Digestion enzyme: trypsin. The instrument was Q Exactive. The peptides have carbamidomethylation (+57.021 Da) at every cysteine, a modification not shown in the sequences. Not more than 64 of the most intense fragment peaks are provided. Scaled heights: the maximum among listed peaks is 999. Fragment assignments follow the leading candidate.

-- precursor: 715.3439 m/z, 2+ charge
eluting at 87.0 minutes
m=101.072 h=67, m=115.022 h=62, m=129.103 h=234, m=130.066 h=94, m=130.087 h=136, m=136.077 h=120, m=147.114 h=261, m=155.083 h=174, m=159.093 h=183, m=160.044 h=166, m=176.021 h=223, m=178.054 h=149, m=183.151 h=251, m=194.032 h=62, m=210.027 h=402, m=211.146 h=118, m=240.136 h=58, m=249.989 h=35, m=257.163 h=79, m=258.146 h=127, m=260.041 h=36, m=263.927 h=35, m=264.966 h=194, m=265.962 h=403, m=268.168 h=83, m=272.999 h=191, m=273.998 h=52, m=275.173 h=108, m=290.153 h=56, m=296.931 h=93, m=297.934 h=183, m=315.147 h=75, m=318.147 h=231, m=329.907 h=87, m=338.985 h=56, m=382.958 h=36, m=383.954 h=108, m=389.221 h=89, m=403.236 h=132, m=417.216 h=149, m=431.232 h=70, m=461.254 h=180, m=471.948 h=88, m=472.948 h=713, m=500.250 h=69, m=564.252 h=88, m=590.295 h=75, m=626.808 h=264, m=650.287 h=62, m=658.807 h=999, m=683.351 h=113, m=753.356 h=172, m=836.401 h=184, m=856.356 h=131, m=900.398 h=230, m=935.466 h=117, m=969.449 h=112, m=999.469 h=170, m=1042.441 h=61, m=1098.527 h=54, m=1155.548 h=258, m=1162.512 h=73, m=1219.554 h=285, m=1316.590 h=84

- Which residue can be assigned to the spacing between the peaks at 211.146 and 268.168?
  Gap 57.022: glycine (G), residue mass 57.021.

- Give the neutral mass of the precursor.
  Result 1428.673 Da; calc: (m/z − 1.00728) × 2.

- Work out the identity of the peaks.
  147.114 y1 +K, 275.173 y2 +Q, 461.254 y3 +W, 590.295 y4 +E, 753.356 y5 +Y, 900.398 y6 +M(+15.99), 999.469 y7 +V, 1219.554 y9 +GY, 658.807 y10^2+ +P, 211.146 b2 +LP, 268.168 b3 +G, 431.232 b4 +Y, 969.449 b8, 129.103 y1-H2O, 130.087 y1-NH3, 257.163 y2-H2O, 258.146 y2-NH3, 836.401 y6-CH4SO, 935.466 y7-CH4SO, 1098.527 y8-CH4SO, 1155.548 y9-CH4SO, 626.808 y10-CH4SO^2+, 183.151 a2, 403.236 a4, 683.351 p-CH4SO^2+, 318.147 PGY internal, 417.216 PGYV internal, 564.252 PGYVM(+15.99) internal, 101.072 immonium Q, 136.077 immonium Y, 159.093 immonium W

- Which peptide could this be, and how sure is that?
  1) LPGYVM(+15.99)YEWQK (prob. 99%)